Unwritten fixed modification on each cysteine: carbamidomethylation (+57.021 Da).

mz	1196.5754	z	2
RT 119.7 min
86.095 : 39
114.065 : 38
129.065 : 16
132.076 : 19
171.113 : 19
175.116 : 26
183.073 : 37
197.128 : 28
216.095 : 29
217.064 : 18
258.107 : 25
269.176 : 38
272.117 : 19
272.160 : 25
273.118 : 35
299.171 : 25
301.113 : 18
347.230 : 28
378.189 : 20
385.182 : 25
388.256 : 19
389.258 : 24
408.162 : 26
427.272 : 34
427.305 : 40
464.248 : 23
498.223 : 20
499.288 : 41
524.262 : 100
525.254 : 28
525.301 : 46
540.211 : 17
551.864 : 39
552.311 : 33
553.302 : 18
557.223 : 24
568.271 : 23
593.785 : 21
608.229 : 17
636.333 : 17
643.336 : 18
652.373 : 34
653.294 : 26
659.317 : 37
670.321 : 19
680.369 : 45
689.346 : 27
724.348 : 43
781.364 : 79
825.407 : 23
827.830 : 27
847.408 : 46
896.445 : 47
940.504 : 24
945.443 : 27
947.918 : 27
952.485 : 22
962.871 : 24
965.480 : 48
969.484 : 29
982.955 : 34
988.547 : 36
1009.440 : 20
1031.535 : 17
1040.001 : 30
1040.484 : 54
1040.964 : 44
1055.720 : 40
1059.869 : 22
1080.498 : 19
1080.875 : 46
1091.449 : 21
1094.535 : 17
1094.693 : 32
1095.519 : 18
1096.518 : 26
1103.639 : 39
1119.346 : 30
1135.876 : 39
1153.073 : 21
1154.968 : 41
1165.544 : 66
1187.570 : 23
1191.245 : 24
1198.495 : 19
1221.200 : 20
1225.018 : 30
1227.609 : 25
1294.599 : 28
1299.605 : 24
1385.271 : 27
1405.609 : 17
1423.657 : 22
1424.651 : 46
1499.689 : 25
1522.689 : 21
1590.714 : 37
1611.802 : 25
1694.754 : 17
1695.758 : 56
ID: SLLGQAQGDVEEAEALGAEFMAR, probability 99%
PTMs: none | Calculated monoisotopic mass: 2391.1376 Da | Cleavages seen: 13 of 22 | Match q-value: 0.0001 | Protein match: Small ribosomal subunit protein uS4 (rpsD, I3R8A8) | Protein positions: 56-78 | Protein's organism: Haloferax mediterranei | Order taken from the database: L3-Q5, A6-Q7, G8-V10, A15-L16, A18-E19, F20-A22
Peak assignments: 86.10 (imm L/I), 175.12 (y1), 258.11 (GAE internal), 299.17 (LGQ internal), 301.11 (QGD internal), 385.18 (GQAQ internal), 408.16 (EFM internal), 499.29 (b5), 524.26 (y4), 552.31 (b6-H2O), 553.30 (b6-NH3), 680.37 (b7-H2O), 724.35 (y6), 781.36 (y7), 952.49 (b10-NH3), 965.48 (y9), 969.48 (b10), 1094.54 (y10), 1096.52 (y21++), 1153.07 (y22++), 1187.57 (parent-H2O++), 1227.61 (b12), 1294.60 (y12), 1423.66 (y13), 1611.80 (b16), 1694.75 (y16)

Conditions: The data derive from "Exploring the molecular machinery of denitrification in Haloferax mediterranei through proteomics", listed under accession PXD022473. Organism of origin: Haloferax mediterranei ATCC 33500. The sample: strain: R-4 (ATCC 33500); material: membrane fraction (detergent micelles); genotype: wild type; treatment: anaerobic with 50 mM nitrate (denitrifying); time: 6 days anaerobic incubation; medium: 20% salt water with 0.5% yeast extract; extract: Triton X-100 solubilised membrane proteins; method: reversed-phase peptide LC, positive ESI QTOF, Auto MS/MS. Cleaved with trypsin. Precursors were fragmented using CID.